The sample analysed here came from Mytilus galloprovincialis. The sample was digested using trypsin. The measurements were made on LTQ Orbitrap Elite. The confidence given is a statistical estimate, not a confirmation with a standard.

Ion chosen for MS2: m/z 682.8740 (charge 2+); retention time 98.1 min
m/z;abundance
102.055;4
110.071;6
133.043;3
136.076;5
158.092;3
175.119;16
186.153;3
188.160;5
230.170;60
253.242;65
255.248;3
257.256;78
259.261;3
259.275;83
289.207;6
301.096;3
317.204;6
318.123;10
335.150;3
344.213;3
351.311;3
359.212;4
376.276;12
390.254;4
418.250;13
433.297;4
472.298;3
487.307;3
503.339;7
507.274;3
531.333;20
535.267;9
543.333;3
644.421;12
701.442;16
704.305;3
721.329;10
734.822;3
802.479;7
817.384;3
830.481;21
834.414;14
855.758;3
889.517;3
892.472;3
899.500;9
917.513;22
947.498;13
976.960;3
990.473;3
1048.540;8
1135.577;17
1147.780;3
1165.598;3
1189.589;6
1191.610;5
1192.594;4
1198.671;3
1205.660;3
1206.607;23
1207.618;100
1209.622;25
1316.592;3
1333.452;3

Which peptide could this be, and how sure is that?
(tmt)-STIIGESIC(cam)R
Match probability: 99%

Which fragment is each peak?
102.055 = imm E; 133.043 = imm C(cam); 158.092 = y1-NH3; 175.119 = y1; 230.170 = intact tag; 289.207 = a1; 317.204 = b1; 318.123 = y2-NH3; 335.150 = y2; 390.254 = a2; 418.250 = b2; 503.339 = a3; 531.333 = b3; 535.267 = y4; 644.421 = b4; 701.442 = b5; 704.305 = y6-NH3; 721.329 = y6; 817.384 = y7-NH3; 830.481 = b6; 834.414 = y7; 889.517 = a7; 899.500 = b7-H2O; 917.513 = b7; 947.498 = y8; 1048.540 = y9

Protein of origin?
arginine--tRNA ligase (MGAL_10B089618, A0A8B6FFP7), residues 217 to 226.